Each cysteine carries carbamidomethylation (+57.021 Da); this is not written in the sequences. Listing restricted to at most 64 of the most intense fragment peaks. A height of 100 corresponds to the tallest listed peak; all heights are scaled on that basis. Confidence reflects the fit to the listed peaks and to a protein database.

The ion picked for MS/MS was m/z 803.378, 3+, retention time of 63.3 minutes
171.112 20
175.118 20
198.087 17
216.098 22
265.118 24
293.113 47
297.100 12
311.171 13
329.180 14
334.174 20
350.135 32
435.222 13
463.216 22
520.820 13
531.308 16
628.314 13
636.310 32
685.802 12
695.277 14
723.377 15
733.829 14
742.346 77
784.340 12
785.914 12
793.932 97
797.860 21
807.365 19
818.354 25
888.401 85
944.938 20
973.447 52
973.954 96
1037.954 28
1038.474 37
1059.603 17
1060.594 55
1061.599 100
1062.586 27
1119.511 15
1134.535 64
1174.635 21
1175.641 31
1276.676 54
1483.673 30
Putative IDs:
* AVYEGIYEPDHPQADESGFRK (very likely)
Modified residues: none | Calculated monoisotopic mass: 2407.1081 Da | Matched intensity: 47% | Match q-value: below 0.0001 | Taxon: Bacillus atrophaeus | Order not fixed by the main ion series: A1-V2, Y7-E8, P9-D10, P12-D15, E16-K21
Labelled peaks: b2 at 171.112; b3 at 334.174; int YEG at 350.135; a4 at 435.222; b4 at 463.216; y11^2 at 636.310; y6 at 723.377; y13-NH3^2 at 733.829; y13^2 at 742.346; y14-H2O^2 at 797.860; y15^2 at 888.401; y16^2 at 944.938; y17^2 at 973.447; y17^2 isotope at 973.954; y18^2 at 1037.954; y19^2 at 1119.511; y10 at 1134.535; y13 at 1483.673

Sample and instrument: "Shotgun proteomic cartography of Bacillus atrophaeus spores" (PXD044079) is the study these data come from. The material is from Bacillus atrophaeus ATCC 9372. Recorded for this sample: strain: ATCC 9372; material: spores; extract: SDS-PAGE single band, trypsin digest. For digestion, trypsin was used. The mass spectrometer was Q Exactive HF.